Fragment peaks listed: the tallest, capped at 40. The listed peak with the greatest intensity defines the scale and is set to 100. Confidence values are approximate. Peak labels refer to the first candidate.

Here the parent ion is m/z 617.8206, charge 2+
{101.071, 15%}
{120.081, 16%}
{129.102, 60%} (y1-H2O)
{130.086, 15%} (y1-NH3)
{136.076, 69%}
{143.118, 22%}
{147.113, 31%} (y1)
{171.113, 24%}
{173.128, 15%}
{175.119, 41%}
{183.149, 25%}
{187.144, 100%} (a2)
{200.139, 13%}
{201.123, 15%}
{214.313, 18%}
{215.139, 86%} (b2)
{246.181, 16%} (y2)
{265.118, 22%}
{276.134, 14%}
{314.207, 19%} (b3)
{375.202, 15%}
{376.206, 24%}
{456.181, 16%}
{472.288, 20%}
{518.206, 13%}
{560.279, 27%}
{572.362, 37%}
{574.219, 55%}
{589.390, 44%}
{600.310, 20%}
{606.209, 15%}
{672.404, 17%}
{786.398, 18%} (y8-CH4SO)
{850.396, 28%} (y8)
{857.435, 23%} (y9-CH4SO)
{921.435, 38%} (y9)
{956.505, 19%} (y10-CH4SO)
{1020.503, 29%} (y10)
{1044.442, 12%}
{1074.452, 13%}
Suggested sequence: TLVAAM(ox)EAADVK
Match confidence: high
Theoretical neutral mass: 1233.6275 Da
Explained intensity: 43%
Bonds covered: 5 of 11
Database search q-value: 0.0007

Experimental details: The sample under study is from Nicotiana benthamiana. The sample: material: leaf; extract: streptavidin-enriched biotinylated proteins; treatment: biotin labelling; method: Q Exactive HF, top7; pooled peak list. The protein sample was treated with trypsin for digestion. Multiply charged fragments may be listed at their singly charged m/z, since the data were charge-deconvoluted.